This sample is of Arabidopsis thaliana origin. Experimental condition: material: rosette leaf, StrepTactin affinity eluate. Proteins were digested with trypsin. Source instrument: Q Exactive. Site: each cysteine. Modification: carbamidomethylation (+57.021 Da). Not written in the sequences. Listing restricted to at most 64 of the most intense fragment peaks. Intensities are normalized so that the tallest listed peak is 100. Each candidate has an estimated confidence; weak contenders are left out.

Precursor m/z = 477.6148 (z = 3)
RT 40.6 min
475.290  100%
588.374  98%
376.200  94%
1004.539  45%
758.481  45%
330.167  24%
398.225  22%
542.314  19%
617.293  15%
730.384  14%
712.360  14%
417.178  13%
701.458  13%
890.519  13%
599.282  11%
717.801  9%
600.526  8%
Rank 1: VITLDMGLLVAGTK
Estimated probability: 90%
Modifications: none | Molecular formula: C64H115N15O19S | Mass error: +0.8 ppm | Intensity explained: 55% | Backbone bonds with an ion: 4 of 13 | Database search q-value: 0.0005 | Stretches of unproven order: V1-M6, V10-K14
Assigned peaks: 475.290 (y5), 588.374 (y6 +L), 701.458 (y7 +L), 758.481 (y8 +G), 730.384 (b7), 330.167 (int. TLD), 417.178 (int. LDMG)